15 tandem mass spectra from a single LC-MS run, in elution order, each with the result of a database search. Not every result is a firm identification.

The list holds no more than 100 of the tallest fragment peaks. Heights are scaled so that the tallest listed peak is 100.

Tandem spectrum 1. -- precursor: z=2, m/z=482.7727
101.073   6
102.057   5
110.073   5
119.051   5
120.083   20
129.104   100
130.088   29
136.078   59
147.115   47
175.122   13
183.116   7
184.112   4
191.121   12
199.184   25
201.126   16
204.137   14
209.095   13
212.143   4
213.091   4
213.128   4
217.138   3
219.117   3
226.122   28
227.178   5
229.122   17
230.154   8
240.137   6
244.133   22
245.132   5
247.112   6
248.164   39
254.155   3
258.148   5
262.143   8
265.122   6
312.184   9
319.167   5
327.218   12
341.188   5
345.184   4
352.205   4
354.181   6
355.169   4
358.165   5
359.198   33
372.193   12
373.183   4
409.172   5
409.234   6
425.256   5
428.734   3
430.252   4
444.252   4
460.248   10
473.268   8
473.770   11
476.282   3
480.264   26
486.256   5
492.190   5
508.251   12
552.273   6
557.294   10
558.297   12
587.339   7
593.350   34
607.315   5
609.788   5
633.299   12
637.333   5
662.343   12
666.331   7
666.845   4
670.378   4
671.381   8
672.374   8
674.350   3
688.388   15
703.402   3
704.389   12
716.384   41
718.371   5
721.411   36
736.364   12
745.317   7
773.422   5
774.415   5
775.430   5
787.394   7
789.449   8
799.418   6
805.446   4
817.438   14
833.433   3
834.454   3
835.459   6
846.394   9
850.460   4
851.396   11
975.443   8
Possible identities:
#1 DKQIAFSR (prob. 90%)
Modifications: none
Bond coverage: 5 of 7
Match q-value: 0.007
Ion assignments:
ion	m/z
Q immonium	101.073
F immonium	120.083
y1	175.122
b2-H2O	226.122
b2	244.133
y6-H2O++	352.205
b3-H2O	354.181
b3-NH3	355.169
b3	372.193
y7++	425.256
prec-H2O++	473.770
y4	480.264
y5	593.350
y6-H2O	703.402
y6-NH3	704.389
y6	721.411
Probably co-isolated: LDEVVM(ox)DK, 2+, precursor 482.74. Ions: y1 147.115, b2 229.122, y2 262.143, b3 358.165, y4 508.251, y6 736.364, y7 851.396

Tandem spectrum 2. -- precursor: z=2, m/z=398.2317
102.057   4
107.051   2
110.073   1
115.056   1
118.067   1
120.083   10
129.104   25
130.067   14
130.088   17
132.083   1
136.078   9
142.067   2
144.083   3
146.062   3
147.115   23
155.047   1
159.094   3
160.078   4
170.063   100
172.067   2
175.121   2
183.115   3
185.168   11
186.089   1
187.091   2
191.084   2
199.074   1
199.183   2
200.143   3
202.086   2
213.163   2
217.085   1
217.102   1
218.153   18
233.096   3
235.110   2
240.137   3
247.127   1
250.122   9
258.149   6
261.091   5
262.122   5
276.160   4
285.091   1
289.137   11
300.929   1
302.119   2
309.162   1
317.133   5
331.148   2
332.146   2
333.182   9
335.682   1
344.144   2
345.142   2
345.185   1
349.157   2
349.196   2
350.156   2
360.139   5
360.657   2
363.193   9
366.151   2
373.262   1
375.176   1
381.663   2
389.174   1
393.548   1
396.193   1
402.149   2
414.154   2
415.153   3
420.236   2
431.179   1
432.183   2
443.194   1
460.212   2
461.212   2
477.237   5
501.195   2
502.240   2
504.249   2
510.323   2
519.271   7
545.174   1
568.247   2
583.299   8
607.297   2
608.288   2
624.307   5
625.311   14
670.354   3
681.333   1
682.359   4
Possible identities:
#1 IVYAMAK (prob. 70%)
Ion assignments:
ion	m/z
y1-H2O	129.104
y1-NH3	130.088
Y immonium	136.078
y1	147.115
a2	185.168
y2-H2O	200.143
b2	213.163
y2	218.153
y3	349.196
y4	420.236
y5	583.299

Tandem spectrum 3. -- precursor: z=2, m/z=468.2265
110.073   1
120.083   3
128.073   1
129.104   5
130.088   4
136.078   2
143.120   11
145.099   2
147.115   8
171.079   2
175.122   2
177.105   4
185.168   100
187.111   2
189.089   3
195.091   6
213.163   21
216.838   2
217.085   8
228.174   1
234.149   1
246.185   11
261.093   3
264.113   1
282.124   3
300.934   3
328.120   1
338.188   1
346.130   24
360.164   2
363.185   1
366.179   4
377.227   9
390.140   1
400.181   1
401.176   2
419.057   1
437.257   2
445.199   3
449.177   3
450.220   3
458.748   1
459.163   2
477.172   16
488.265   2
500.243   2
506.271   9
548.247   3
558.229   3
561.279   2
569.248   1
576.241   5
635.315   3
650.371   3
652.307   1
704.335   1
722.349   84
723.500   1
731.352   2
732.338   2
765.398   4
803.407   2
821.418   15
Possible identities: unassigned

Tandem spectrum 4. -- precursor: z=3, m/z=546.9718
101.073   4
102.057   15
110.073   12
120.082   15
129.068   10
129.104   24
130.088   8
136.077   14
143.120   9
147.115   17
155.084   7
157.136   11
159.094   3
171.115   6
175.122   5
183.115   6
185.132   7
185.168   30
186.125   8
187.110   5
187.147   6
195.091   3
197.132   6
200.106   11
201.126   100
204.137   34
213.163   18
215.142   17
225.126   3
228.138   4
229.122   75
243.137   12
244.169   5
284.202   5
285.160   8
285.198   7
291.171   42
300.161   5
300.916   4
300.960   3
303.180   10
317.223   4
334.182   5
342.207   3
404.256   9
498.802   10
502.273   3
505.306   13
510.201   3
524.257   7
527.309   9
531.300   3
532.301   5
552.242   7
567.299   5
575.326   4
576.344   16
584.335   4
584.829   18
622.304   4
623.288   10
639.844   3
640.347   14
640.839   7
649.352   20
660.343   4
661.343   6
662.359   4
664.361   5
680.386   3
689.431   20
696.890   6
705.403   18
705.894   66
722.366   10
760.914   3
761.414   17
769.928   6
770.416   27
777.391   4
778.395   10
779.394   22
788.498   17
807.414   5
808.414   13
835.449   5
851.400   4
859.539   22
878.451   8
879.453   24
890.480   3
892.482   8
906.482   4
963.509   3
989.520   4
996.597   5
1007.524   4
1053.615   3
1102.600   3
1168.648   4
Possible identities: no reliable match

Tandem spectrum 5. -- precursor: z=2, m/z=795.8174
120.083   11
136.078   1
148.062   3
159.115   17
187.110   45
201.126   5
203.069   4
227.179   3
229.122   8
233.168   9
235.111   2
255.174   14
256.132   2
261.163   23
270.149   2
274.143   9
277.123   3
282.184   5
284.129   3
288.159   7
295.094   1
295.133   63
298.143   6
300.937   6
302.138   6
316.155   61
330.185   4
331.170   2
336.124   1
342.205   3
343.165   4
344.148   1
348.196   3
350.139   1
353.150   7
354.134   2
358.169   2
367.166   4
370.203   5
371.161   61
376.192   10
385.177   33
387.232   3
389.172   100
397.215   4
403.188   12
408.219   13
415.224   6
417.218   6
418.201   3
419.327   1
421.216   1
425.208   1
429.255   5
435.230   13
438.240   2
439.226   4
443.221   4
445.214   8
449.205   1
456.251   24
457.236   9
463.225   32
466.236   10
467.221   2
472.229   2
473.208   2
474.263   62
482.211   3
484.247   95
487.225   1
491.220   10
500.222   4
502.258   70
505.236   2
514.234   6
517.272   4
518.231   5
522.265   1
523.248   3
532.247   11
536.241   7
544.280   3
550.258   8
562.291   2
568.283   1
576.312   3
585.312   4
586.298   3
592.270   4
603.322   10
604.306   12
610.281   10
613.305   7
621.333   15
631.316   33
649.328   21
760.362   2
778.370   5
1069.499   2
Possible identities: unidentified

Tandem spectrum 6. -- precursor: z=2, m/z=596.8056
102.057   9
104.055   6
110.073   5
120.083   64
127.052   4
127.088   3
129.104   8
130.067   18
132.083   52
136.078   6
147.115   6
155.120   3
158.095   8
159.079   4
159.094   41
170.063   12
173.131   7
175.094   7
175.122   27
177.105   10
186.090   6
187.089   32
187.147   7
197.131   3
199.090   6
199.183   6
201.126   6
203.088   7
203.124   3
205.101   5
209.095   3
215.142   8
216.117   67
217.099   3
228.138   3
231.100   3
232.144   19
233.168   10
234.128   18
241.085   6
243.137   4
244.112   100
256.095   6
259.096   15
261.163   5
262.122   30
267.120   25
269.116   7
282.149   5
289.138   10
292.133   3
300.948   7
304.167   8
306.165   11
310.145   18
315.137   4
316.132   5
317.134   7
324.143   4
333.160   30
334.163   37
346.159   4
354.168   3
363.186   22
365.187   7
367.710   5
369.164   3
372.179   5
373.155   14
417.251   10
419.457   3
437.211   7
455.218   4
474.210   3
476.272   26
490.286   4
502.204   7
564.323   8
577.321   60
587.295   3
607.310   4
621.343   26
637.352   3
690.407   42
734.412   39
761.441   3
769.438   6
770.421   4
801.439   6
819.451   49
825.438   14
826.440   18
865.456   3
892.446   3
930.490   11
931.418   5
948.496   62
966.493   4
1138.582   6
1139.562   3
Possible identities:
#1 GWEELTLMGR at M+1 (prob. 90%)
Modifications: none
Bond coverage: 8 of 9
Ion assignments:
ion	m/z
E immonium	102.057
M immonium	104.055
y1-NH3	158.095
W immonium	159.094
y1	175.122
internal LT-CO	187.147
internal LT-H2O	197.131
internal LT	215.142
a2	216.117
internal EE-CO	231.100
y2	232.144
internal EE-H2O	241.085
internal EL	243.137
b2	244.112
internal EE	259.096
internal WE	316.132
y3-NH3	346.159
internal EEL-H2O	354.168
y3	363.186
internal EEL	372.179
b3	373.155
y4	476.272
b4	502.204
y5	577.321
prec-H2O++	587.295
y6	690.407
y7-H2O	801.439
y7	819.451
y8-H2O	930.490
y8	948.496

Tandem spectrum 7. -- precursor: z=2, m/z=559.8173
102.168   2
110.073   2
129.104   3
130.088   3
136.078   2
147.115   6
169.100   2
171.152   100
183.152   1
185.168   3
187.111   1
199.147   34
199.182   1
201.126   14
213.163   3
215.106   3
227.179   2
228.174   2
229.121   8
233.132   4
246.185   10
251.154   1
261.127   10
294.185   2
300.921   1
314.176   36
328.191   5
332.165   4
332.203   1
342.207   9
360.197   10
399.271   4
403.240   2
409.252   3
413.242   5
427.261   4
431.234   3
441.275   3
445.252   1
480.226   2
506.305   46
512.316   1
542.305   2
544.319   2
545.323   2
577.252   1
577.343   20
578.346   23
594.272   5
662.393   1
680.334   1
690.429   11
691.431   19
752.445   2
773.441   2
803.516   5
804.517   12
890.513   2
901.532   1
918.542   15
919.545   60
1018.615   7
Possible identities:
#1 DIDITPGIFK (prob. 50%)
Ion assignments:
ion	m/z
y1-H2O	129.104
y1-NH3	130.088
y1	147.115
a2	201.126
b2	229.121
y2	294.185
y5-NH3	544.319
y6	662.393
y8	890.513
Probably co-isolated: VVDLLAPYVK, 2+, precursor 558.85. Ions: b2 199.147, y2 246.185, b3 314.176, y3 409.252, b4 427.261, y4 506.305, y5 577.343, y6 690.429, y7 803.516, y8 918.542

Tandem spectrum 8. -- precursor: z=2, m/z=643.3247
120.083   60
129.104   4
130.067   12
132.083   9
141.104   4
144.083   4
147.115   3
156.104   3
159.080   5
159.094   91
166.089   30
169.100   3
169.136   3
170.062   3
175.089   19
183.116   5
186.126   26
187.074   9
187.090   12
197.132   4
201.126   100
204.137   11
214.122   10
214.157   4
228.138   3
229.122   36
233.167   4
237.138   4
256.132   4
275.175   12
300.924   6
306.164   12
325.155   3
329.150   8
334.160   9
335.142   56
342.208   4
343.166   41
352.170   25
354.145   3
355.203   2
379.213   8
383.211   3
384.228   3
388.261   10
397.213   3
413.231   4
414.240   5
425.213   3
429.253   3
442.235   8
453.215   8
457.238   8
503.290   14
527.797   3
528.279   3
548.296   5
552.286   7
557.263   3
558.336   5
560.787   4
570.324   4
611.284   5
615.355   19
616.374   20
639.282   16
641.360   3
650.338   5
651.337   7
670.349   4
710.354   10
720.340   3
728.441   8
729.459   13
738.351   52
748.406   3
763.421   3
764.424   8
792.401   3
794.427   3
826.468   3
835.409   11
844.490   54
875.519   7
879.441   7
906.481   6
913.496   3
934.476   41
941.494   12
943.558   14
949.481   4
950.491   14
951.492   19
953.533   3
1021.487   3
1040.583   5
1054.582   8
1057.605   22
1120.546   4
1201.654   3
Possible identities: none found

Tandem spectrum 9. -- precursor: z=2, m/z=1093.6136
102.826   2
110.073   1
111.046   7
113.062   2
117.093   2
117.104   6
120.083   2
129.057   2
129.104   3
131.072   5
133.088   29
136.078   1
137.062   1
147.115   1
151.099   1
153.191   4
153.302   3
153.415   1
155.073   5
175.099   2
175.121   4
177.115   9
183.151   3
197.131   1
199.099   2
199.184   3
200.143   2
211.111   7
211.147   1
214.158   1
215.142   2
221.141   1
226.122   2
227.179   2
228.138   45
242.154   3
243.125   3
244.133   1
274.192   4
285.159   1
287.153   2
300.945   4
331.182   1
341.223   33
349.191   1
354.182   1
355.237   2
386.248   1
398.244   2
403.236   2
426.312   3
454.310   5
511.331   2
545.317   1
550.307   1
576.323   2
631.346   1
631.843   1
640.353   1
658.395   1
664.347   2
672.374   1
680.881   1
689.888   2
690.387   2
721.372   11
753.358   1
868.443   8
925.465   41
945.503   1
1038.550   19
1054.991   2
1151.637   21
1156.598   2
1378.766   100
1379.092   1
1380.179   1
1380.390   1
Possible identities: not identified

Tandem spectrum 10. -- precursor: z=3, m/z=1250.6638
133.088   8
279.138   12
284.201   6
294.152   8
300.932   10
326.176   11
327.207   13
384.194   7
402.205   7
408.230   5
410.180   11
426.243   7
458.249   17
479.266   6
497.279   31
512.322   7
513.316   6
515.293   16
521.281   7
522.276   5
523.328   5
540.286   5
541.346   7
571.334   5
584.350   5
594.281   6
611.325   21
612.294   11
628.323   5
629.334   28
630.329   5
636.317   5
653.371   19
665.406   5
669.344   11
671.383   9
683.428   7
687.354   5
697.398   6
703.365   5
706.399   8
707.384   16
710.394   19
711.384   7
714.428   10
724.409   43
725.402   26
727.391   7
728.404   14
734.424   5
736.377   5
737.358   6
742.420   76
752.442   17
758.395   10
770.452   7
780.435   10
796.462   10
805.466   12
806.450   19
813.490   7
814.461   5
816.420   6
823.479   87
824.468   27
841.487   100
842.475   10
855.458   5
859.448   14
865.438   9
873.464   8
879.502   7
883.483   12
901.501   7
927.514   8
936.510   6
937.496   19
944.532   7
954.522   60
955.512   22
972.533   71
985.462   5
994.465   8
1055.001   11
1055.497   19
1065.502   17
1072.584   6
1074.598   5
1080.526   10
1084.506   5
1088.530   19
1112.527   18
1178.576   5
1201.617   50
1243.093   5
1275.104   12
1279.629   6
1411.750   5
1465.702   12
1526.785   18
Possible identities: no peptide assigned

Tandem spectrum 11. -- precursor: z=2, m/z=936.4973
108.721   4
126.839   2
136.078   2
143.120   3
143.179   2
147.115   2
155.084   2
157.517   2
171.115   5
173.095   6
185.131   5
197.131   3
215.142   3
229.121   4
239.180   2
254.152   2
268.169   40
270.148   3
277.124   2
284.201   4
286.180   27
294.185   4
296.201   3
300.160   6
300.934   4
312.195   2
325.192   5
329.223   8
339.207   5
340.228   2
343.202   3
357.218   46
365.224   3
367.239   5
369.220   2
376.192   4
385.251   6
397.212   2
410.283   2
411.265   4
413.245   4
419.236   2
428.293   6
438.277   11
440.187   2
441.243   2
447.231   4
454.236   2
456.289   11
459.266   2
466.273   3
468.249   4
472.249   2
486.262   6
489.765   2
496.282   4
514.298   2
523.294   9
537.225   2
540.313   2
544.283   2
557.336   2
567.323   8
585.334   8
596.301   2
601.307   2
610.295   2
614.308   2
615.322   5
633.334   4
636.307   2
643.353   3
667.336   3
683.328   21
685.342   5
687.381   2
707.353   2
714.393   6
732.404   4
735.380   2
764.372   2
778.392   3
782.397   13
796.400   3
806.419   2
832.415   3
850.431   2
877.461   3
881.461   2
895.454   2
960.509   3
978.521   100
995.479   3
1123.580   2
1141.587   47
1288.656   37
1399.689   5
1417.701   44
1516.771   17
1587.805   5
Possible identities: no peptide assigned

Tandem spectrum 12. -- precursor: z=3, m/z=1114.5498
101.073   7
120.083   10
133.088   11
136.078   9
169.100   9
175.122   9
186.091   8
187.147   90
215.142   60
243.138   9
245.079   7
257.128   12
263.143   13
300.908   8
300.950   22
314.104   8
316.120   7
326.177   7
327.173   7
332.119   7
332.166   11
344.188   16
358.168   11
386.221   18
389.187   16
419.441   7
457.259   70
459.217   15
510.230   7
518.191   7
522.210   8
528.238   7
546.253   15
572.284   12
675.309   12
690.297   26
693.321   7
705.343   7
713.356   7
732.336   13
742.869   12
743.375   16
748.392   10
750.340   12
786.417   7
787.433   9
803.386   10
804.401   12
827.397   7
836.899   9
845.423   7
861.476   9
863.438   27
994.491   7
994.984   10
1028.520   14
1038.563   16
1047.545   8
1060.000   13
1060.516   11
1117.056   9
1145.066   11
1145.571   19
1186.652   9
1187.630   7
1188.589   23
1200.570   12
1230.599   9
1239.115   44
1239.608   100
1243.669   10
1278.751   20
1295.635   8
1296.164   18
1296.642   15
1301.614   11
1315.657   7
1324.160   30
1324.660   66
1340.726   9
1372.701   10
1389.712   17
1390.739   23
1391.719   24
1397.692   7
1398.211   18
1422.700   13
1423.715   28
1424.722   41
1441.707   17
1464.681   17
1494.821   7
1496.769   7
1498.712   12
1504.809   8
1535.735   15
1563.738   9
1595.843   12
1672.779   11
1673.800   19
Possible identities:
#1 TLDDSFGITSGLM(ox)TTIHAYTGDQNTLDAPNR (prob. 90%)
Modifications: oxidation on M13
Bond coverage: 13 of 30
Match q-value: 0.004
Protein match: Glyceraldehyde-3-phosphate dehydrogenase (gapA, A0A2X0R7R7)
Ion assignments:
ion	m/z
Q immonium	101.073
F immonium	120.083
Y immonium	136.078
y1	175.122
a2	187.147
b2	215.142
y3	386.221
y4	457.259
y5	572.284
y7	786.417
y15++	836.899
y18++	994.491
y18++ iso1	994.984
y9	1028.520
y11	1200.570
y12	1301.614
y13	1464.681
y14	1535.735
y15	1672.779

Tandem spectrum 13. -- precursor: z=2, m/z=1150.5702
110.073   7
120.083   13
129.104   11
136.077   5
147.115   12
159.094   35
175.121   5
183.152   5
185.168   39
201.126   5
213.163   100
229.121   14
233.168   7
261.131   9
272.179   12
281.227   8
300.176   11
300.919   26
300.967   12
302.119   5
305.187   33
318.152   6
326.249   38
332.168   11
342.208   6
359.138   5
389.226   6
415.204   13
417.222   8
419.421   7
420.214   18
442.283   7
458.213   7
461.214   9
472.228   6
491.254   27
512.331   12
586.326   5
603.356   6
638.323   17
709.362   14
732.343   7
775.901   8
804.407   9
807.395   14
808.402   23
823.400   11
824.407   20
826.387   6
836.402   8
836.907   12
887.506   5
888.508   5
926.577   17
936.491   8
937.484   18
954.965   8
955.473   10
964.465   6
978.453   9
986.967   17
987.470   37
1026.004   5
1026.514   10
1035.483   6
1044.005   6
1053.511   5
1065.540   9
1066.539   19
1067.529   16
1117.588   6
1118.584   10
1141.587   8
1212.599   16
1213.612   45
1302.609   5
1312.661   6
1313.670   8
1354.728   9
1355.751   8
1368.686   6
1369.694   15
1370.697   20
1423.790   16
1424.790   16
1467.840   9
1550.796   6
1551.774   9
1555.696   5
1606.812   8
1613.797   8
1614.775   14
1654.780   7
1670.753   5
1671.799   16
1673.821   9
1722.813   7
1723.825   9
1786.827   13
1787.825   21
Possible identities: unassigned

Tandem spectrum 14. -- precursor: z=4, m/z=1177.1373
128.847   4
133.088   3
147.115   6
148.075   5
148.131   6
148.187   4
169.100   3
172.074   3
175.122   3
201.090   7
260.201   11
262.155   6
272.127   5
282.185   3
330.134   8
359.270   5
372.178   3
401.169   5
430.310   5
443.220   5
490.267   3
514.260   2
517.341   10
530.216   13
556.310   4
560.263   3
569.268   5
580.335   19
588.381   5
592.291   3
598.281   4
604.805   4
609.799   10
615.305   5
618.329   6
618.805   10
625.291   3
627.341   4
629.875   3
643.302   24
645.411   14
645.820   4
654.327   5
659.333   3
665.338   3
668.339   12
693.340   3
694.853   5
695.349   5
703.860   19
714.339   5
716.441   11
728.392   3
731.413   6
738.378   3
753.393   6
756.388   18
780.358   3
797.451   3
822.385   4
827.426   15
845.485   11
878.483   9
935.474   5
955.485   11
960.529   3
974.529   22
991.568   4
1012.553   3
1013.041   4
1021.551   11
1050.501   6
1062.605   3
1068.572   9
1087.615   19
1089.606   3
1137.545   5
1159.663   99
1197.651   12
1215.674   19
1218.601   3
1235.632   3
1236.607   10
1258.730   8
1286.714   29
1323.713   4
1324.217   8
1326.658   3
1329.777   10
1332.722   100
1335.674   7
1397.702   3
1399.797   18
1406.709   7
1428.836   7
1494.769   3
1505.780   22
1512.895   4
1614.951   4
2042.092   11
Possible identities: not identified

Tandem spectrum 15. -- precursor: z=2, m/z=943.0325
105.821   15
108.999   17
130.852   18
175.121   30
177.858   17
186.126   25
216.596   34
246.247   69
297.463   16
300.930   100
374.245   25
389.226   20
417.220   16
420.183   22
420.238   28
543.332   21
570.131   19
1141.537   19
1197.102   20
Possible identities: unknown

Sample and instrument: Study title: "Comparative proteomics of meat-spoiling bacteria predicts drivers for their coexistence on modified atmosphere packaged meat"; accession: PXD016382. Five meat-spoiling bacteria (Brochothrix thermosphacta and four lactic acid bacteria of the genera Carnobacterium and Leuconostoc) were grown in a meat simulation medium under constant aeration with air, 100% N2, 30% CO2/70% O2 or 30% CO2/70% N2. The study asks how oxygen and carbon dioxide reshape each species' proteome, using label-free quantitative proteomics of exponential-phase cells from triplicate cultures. Experimental condition: material: bacterial cells; medium: meat simulation medium; time: exponential growth phase. For digestion, trypsin was used. These are HCD spectra acquired on Q Exactive HF-X.